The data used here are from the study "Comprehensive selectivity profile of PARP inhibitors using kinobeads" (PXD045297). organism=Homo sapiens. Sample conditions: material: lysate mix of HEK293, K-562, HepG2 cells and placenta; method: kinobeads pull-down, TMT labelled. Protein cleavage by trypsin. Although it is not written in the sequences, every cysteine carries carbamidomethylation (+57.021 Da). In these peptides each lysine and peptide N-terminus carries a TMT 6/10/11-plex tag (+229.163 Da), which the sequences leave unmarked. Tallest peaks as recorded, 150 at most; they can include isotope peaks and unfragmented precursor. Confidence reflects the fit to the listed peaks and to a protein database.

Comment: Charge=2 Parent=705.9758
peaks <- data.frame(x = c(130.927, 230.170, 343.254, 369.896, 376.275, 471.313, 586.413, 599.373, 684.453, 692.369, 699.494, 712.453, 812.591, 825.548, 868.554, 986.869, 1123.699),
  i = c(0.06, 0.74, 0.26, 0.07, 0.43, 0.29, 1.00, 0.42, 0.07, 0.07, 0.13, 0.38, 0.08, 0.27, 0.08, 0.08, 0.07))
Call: LQQLLPLK, probability 99%
PTMs: only the fixed ones; Error: -0.4 ppm; Share of listed intensity explained: 89%; Cleavages seen: 6 of 7; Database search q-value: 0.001; From protein: Vitamin K-dependent gamma-carboxylase (GGCX, P38435); Taxon: Homo sapiens; Order not shown by the fragments: P6-L7
Assignments:
376.28  y1
586.41  y3
699.49  y4
812.59  y5
343.25  b1
471.31  b2
599.37  b3
712.45  b4
825.55  b5
230.17  whole tag